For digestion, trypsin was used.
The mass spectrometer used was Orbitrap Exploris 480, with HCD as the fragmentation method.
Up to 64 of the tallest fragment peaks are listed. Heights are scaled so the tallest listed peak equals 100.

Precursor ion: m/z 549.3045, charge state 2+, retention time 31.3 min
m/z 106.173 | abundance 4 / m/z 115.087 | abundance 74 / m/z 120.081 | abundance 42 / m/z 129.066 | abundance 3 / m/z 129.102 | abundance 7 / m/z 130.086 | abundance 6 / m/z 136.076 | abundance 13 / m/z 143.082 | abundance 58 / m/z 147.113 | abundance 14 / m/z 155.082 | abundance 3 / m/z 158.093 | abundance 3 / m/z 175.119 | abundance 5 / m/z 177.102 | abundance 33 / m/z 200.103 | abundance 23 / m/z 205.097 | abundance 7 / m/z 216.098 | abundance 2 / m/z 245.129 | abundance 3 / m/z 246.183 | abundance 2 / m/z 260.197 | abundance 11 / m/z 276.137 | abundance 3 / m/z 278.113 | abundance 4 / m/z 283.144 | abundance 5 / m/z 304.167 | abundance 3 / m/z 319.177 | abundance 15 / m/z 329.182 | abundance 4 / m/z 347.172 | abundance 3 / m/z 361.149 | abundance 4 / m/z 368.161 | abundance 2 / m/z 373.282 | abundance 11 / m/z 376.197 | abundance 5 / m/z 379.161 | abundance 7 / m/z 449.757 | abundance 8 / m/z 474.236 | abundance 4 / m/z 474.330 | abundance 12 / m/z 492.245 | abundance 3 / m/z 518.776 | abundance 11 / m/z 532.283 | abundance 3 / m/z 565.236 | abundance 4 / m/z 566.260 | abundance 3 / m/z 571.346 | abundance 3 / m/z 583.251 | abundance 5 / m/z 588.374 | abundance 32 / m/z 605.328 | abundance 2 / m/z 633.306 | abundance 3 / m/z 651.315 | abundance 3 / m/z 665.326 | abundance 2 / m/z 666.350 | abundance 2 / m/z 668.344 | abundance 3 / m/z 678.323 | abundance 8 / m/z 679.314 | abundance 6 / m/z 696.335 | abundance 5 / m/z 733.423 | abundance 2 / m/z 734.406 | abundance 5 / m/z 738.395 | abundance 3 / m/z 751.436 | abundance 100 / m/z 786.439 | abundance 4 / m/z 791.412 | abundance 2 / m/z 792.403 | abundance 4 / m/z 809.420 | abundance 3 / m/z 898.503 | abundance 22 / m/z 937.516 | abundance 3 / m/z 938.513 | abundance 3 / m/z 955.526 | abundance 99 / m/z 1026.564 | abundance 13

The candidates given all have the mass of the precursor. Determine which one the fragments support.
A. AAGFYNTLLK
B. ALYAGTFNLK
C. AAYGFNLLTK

Select A (AAGFYNTLLK).

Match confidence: 99%
Peaks accounted for: {"115.087": "a2", "120.081": "imm. F", "129.066": "internal AG", "129.102": "y1-H2O", "130.086": "y1-NH3", "136.076": "imm. Y", "143.082": "b2", "147.113": "y1", "177.102": "internal GF-CO", "200.103": "b3", "205.097": "internal GF", "216.098": "internal NT", "260.197": "y2", "276.137": "internal AGF", "278.113": "internal YN", "319.177": "a4", "329.182": "internal NTL", "347.172": "b4", "361.149": "internal YNT-H2O", "368.161": "internal GFY", "373.282": "y3", "379.161": "internal YNT", "449.757": "y7 2+", "474.330": "y4", "492.245": "internal YNTL", "571.346": "y5-NH3", "588.374": "y5", "733.423": "y6-H2O", "734.406": "y6-NH3", "751.436": "y6", "898.503": "y7", "937.516": "y8-H2O", "938.513": "y8-H2O isotope", "955.526": "y8", "1026.564": "y9"}